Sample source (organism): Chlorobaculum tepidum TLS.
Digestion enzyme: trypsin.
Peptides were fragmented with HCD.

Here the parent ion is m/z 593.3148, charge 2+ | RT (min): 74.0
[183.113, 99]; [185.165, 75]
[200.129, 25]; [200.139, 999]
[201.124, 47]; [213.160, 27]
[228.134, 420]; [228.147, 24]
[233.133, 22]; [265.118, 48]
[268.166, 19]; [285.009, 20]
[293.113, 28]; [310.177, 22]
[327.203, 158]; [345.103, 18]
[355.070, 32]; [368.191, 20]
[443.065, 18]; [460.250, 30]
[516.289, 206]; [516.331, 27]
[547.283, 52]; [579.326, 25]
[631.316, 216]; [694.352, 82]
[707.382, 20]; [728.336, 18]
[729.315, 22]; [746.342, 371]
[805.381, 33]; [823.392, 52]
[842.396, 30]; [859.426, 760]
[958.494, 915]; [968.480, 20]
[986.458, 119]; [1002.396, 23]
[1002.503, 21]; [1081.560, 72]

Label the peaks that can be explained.
200.139	a2
958.494	y8
859.426	y7
228.134	b2
746.342	y6
631.316	y5
516.289	y4
327.203	b3
185.165	int. IV-CO
842.396	y7-NH3
213.160	int. IV
729.315	y6-NH3
310.177	b3-NH3
345.103	int. DDN
728.336	y6-H2O

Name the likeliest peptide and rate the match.
NIVIDDNQVR [confident]
Probable co-eluting peptide: SIYEFSNQAK/2 at m/z 593.79, with b2 201.124, y4 460.250, y5 547.283, y6 694.352, y7 823.392, y8 986.458